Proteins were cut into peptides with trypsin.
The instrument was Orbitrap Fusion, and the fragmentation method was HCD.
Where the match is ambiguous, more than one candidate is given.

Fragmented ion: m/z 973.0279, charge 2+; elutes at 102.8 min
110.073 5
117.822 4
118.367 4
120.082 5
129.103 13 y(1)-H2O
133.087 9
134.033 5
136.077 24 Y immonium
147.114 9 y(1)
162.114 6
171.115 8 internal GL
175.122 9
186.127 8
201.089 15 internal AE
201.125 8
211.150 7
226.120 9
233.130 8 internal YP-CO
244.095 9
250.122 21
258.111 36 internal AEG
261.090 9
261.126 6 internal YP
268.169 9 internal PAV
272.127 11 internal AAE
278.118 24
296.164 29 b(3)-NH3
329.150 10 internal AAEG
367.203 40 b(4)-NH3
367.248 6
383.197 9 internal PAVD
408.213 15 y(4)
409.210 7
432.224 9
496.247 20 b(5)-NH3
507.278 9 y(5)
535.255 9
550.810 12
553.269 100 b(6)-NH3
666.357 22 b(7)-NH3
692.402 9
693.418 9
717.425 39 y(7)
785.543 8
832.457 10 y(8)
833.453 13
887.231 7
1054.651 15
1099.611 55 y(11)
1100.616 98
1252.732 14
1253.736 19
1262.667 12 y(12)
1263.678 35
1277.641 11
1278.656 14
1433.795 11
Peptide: QLAAEGLYPAVDPLVSSSK (confidence 90%)
Modifications: none | Molecular formula: C87H141N21O29 | Precursor error: +10.7 ppm | Share of listed intensity explained: 53% | Cleavages seen: 7 of 18 | Observed mass: 1944.041 Da